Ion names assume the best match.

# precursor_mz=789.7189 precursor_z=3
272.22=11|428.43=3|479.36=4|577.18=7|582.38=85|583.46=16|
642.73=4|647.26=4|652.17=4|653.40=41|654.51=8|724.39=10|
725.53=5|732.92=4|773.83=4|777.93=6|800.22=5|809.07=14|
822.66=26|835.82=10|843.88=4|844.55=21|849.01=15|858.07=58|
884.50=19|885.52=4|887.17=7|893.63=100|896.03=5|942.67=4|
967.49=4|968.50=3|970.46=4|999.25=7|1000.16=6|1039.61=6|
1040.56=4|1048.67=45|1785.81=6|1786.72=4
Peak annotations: 272.22 y2; 428.43 y4; 582.38 y6; 653.40 y7; 724.39 y8; 967.49 y11; 896.03 y21 2+; 577.18 b6; 822.66 b19 2+; 858.07 b20 2+; 1785.81 b21; 893.63 b21 2+; 970.46 b23 2+; 1048.67 b25 2+; 887.17 y21-H2O 2+; 479.36 b6-H3PO4; 647.26 b8-H3PO4; 652.17 b16-H3PO4 2+; 777.93 b18-H2O 2+; 809.07 b20-H3PO4 2+; 849.01 b20-H2O 2+; 884.50 b21-H2O 2+; 1039.61 b25-H2O 2+; 844.55 b21-H3PO4 2+ or b9; 583.46 y6 M+1; 654.51 y7 M+1; 725.53 y8 M+1; 1786.72 b21 M+1
Possible identities: {"AAS[Phospho]GPLPAVAANGTAAGDAAAPGGVPR": "high"}
Chemical formula: C97H160N31O36P; Monoisotopic mass: 2366.1380 Da; Precursor error: -1.3 ppm; Share of listed intensity explained: 90%; Residues the ladder does not order: A1-L6, P7-A16, G17-A19, P22-G23, G24-V25, P26-R27

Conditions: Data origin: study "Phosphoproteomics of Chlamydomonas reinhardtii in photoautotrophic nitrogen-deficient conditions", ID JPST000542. Experimental condition: organism: Chlamydomonas reinhardtii; material: cells; genotype: wild type; medium: photoautotrophic, nitrogen-deficient, air with 5% CO2. Proteins were subjected to digestion with trypsin. Measurements were performed with LTQ Orbitrap as the instrument. Fragment tolerance: 0.5 m/z.